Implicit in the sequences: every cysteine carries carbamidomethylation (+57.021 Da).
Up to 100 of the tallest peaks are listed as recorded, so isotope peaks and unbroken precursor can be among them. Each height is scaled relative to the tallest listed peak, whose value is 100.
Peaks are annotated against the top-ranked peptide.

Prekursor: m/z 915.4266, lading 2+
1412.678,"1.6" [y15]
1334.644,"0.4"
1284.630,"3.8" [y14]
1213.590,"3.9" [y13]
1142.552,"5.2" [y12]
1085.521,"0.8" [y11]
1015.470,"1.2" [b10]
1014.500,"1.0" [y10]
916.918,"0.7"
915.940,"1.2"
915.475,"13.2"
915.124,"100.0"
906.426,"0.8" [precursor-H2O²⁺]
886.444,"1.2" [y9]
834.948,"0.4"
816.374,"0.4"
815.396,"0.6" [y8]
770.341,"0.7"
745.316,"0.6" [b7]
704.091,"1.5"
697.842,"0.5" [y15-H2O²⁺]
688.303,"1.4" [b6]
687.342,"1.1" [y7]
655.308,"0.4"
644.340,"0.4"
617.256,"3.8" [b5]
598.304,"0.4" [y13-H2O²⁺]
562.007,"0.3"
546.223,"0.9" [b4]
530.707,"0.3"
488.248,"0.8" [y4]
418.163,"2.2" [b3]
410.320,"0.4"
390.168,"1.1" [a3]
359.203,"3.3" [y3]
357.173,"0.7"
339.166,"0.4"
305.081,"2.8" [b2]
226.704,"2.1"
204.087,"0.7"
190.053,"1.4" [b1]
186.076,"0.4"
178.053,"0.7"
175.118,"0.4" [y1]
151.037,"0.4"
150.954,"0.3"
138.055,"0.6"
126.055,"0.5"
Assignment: [Acetyl]-M[Oxidation]DLQAAGAQAQGAAEPSR (confidence 99%)
Modified residues: acetylation on the N-terminus and oxidation on M1 | Chemical formula: C73H120N24O29S | Monoisotopic mass: 1828.8374 Da | Mass error: +0.7 ppm | Cleavages seen: 14 of 17 | Neutral mass: 1828.839 Da | Order not fixed by the main ion series: G12-A14, P16-S17

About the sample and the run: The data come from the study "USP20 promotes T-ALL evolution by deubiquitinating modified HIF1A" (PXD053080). The sample was sourced from Homo sapiens. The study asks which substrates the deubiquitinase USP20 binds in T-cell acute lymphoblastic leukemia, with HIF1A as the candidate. Experimental condition: material: cell lysate immunoprecipitate; genotype: USP20-Flag overexpression; treatment: anti-Flag (USP20-Flag) pull-down. Proteins were proteolysed with trypsin. Run on Orbitrap Exploris 480. Where isotope peaks gave a fragment's charge, it was converted to its singly charged m/z.